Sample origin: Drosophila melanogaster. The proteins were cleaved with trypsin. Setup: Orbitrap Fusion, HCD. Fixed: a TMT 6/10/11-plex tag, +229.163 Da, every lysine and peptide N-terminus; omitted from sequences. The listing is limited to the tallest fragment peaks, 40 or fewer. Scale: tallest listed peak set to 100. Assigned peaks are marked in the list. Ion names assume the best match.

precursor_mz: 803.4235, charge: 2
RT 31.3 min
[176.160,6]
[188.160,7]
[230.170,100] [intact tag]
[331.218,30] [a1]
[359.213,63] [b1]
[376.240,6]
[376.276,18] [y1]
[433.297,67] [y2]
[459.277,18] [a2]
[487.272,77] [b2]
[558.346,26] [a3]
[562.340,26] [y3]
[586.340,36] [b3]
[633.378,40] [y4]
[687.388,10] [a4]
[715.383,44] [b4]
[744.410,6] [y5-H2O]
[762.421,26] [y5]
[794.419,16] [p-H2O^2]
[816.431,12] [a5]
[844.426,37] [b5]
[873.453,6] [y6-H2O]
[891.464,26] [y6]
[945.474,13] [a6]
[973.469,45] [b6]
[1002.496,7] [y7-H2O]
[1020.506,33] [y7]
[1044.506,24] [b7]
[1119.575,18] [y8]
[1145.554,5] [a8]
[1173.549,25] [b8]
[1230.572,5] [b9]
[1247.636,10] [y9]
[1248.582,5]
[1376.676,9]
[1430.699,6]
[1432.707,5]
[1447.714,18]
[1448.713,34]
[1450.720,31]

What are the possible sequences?
#1 EQVEEEAEGK (firm, 99%)

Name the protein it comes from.
Myosin heavy chain, muscle (Mhc, P05661), residues 1344 to 1353 (shared; other genes: 1).

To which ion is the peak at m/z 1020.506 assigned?
At m/z 1020.506 the ion is y7, which denotes the last 7 residues (EEEAEGK), charge 1+.

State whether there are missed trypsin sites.
No, none.

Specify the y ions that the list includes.
y1, y2, y3, y4, y5, y6, y7, y8 and y9.